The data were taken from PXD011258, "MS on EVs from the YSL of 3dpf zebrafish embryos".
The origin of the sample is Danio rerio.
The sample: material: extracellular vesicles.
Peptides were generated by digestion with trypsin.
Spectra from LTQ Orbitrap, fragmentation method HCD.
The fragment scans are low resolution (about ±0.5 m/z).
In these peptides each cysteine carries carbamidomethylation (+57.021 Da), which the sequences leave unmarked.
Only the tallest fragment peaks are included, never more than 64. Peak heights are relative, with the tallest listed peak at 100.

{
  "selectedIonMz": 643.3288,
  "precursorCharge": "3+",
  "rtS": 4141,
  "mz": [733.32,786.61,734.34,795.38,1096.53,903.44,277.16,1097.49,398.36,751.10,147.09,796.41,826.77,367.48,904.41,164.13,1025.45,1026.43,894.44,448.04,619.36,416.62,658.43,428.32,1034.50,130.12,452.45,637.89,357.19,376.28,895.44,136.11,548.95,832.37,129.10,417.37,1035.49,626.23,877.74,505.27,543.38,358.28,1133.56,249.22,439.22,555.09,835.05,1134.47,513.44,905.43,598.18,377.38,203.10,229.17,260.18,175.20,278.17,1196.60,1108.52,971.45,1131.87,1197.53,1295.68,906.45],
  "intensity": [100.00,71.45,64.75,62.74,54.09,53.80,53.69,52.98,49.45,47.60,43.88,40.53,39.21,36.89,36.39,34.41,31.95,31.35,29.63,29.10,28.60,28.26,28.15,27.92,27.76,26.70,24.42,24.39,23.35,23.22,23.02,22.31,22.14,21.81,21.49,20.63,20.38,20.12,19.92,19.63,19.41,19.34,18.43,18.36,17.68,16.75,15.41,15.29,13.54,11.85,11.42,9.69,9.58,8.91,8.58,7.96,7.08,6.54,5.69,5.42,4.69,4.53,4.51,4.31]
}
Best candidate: (+26.02)-HLVENNVAMVHDDAPLK
Certainty: tentative
Precursor neutral mass: 1926.965 Da
Peak labels: 129.10 [y1-H2O+], 130.12 [y1-NH3+], 136.11 [a1+], 147.09 [y1+], 164.13 [b1+], 249.22 [a2+], 260.18 [y2+], 277.16 [b2+], 357.19 [y3+], 367.48 [b6++], 376.28 [b3+], 398.36 [y7++], 416.62 [b7++], 428.32 [y4+], 439.22 [y8-NH3++ or y8-H2O++], 448.04 [y8++], 452.45 [b8++], 505.27 [b4+], 513.44 [y9++], 543.38 [y5+], 548.95 [y10++], 598.18 [y11++], 619.36 [b5+], 658.43 [y6+], 733.32 [b6+], 751.10 [b13++], 786.61 [b14++], 795.38 [y7+], 796.41 [y7+ M+1], 826.77 [y15++], 832.37 [b7+], 835.05 [b15++], 894.44 [y8+], 903.44 [b8+], 904.41 [b8+ M+1], 1025.45 [y9+], 1034.50 [b9+], 1035.49 [b9+ M+1], 1096.53 [y10+], 1133.56 [b10+], 1134.47 [b10+ M+1]